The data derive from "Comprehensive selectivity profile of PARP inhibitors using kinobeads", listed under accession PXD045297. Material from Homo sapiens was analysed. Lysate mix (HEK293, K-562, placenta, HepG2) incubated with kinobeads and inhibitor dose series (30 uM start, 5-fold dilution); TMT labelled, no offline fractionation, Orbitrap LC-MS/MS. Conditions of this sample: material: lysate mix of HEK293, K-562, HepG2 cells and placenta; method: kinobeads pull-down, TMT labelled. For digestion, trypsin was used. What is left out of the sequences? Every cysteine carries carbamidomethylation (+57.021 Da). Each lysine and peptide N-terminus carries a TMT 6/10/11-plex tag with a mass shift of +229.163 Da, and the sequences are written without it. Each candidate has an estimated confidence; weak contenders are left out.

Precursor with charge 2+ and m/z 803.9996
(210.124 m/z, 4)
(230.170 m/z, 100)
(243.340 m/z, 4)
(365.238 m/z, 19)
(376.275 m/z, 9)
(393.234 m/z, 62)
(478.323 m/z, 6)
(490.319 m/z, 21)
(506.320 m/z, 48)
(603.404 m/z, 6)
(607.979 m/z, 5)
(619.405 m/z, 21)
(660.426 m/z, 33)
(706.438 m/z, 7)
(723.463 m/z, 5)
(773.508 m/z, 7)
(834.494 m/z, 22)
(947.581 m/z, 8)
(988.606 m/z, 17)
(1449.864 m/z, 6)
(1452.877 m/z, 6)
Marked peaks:
376.275: y1 +K
490.319: y2 +N
603.404: y3 +L
660.426: y4 +G
773.508: y5 +L
988.606: y7 +SQ
393.234: b1 +Y
506.320: b2 +I
619.405: b3 +I
706.438: b4 +S
834.494: b5 +Q
947.581: b6 +L
365.238: a1
478.323: a2
230.170: whole tag
Proposed peptide: YIISQLGLNK (prob. 99%)
Formula: C69[13C]8H129N15[15N]2O19 | Calculated mass: 1605.9860 Da | Error: -0.8 ppm | Share of listed intensity explained: 93% | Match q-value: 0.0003 | Source protein: Microtubule-associated serine/threonine-protein kinase 4 (MAST4, O15021) | Protein positions: 517-526 | Protein's organism: Homo sapiens | Observed mass: 1605.985 Da